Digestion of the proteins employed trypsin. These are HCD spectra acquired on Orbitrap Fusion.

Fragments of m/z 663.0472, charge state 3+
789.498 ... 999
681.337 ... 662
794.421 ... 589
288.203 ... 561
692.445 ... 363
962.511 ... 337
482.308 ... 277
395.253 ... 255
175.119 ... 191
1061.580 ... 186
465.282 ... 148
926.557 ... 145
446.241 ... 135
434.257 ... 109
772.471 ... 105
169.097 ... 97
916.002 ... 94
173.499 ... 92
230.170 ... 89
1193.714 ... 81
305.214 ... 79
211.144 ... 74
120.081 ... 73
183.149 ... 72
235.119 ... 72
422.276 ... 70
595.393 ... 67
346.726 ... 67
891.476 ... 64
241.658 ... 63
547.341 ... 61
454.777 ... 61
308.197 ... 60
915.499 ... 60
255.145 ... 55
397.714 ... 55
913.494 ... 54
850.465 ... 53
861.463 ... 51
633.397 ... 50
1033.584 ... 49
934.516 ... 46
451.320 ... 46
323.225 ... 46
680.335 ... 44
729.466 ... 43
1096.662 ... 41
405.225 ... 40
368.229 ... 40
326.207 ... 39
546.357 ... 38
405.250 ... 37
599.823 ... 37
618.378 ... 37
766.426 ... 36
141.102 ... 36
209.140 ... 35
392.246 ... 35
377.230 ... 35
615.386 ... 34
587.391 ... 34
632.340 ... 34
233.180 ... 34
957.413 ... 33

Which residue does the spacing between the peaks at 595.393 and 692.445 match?
The gap is 97.052, which matches proline (P), residue mass 97.053.

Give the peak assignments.
| m/z | ion |
|---|---|
| 141.102 | int. PA-CO |
| 169.097 | int. PA |
| 175.119 | y1+ |
| 183.149 | int. LP-CO |
| 211.144 | int. LP |
| 235.119 | int. HP |
| 241.658 | y4++ |
| 288.203 | y2+ |
| 305.214 | tag ion |
| 308.197 | int. PPL |
| 346.726 | y6++ |
| 368.229 | y3-NH3+ |
| 392.246 | b1+ |
| 395.253 | y7++ |
| 405.225 | int. PAVH |
| 405.250 | int. PPLP |
| 465.282 | y4-NH3+ |
| 482.308 | y4+ |
| 595.393 | y5+ |
| 599.823 | b9++ |
| 615.386 | int. PPLPPL |
| 681.337 | b4+ |
| 692.445 | y6+ |
| 766.426 | a5+ |
| 772.471 | y7-NH3+ |
| 789.498 | y7+ |
| 794.421 | b5+ |
| 850.465 | b14++ |
| 891.476 | b6+ |
| 926.557 | y8+ |
| 934.516 | a7+ |
| 962.511 | b7+ |
| 1033.584 | a8+ |
| 1061.580 | b8+ |
| 1096.662 | y10+ |
| 1193.714 | y11+ |

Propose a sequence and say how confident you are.
1. [TMTpro]-SSSDLPAVHPPLPPLR [0.99]

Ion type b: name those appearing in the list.
b1, b4, b5, b6, b7, b8, b9 and b14.

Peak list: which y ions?
y1, y2, y4, y5, y6, y7, y8, y10 and y11.

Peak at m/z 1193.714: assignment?
At m/z 1193.714: y11+, corresponding to the last 11 residues (PAVHPPLPPLR), charge 1+.